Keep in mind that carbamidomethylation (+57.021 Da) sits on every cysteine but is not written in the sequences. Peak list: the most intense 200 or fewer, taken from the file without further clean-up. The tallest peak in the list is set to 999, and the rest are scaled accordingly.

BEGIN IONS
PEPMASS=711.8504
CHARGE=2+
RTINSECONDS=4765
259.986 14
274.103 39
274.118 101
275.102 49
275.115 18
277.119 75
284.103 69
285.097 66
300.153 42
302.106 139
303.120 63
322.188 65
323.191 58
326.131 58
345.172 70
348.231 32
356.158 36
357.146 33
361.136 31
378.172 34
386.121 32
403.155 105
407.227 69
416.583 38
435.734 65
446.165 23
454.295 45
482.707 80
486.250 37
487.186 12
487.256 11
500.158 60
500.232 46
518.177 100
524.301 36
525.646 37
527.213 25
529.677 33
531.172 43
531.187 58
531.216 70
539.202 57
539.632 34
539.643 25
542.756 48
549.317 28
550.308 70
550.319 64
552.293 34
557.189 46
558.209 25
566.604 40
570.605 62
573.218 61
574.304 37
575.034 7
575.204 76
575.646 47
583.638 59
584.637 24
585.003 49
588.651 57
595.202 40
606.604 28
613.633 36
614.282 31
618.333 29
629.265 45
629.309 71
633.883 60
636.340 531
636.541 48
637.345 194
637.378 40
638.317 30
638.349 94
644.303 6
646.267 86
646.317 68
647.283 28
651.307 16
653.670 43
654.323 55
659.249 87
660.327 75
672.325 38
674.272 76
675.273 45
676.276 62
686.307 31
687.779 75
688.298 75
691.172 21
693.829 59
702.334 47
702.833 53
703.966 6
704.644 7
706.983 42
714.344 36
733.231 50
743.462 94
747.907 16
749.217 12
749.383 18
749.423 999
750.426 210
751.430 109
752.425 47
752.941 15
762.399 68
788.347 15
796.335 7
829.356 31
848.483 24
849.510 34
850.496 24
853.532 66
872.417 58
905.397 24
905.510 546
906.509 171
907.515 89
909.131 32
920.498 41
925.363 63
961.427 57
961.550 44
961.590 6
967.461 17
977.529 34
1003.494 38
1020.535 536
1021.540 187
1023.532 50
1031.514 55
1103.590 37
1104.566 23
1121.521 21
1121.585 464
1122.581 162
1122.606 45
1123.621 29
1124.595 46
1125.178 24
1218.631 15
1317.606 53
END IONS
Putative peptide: DWTDGVLSNIFR
Certainty: 0.99
Mods: none
Formula: C64H95N17O20
Intensity explained: 49%
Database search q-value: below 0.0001
Peak annotations: {"322.188": "y2", "636.340": "y5", "749.423": "y6", "848.483": "y7", "905.510": "y8", "1020.535": "y9", "1121.585": "y10", "403.155": "b3", "575.204": "b5", "674.272": "b6", "618.333": "y5-H2O", "1104.566": "y10-NH3", "552.293": "y10-H2O^2", "284.103": "b2-H2O", "557.189": "b5-H2O", "274.118": "a2", "274.103": "TDG internal", "637.345": "y5 isotope", "638.349": "y5 2nd isotope", "675.273": "b6 isotope", "750.426": "y6 isotope", "751.430": "y6 2nd isotope", "906.509": "y8 isotope", "907.515": "y8 2nd isotope", "1021.540": "y9 isotope", "1122.581": "y10 isotope"}

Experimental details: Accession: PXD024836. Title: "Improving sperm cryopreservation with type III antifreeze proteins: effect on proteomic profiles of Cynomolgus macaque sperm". Experimental condition: organism: Macaca fascicularis; material: sperm. Peptides were produced with trypsin as the protease. Instrument | timsTOF Pro.